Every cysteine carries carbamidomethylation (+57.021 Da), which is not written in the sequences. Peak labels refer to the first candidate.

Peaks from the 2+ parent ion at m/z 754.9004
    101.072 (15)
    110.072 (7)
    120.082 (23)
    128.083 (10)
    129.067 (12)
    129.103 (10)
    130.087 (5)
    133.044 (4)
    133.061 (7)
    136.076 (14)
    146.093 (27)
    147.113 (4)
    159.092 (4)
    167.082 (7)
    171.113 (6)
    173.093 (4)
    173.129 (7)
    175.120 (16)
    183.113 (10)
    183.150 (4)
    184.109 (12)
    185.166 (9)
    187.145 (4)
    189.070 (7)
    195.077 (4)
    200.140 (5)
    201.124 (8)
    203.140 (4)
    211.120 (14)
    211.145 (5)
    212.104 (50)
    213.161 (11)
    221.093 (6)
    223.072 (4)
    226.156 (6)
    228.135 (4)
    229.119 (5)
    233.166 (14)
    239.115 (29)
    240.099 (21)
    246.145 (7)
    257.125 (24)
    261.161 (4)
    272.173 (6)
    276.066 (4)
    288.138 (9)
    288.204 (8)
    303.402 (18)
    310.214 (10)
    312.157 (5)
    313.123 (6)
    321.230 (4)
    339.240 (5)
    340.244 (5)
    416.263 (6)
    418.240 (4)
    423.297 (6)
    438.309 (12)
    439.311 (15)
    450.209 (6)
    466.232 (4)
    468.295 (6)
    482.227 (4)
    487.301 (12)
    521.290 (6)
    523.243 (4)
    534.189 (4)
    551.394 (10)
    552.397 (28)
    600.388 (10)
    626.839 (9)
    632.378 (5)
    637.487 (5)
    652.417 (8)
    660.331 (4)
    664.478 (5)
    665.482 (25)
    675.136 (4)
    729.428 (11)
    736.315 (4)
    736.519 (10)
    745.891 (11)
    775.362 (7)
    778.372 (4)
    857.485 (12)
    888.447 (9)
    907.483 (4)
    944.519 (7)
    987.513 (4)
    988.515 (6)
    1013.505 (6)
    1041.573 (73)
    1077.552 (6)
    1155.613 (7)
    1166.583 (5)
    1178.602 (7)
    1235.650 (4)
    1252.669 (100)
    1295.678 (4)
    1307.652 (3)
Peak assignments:
ion	m/z
y1 +R	175.120
y2 +I	288.204
y3 +Q	416.263
y4 +A	487.301
y5 +L	600.388
y6 +E	729.428
y7 +Q	857.485
y8 +S	944.519
y9 +P	1041.573
y9 2+	521.290
y10 +N	1155.613
y11 +P	1252.669
y11 2+	626.839
b2 +QQ	257.125
y11-NH3	1235.650
b2-H2O	239.115
b2-NH3	240.099
b4-H2O	450.209
a1	101.072
precursor-H2O 2+	745.891
Peptide call: QQPNPSQELAQIR - 99%
PTMs: none
Formula: C63H105N21O22
Precursor mass error: +7.9 ppm
Share of listed intensity explained: 37%
Backbone bonds with an ion: 11 of 12
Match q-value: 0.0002
Order not shown by the fragments: none

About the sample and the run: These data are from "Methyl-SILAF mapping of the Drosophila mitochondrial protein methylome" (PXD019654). In terms of species, the sample is from Drosophila melanogaster. Digestion of the proteins employed trypsin. Note that fragmentation was by HCD.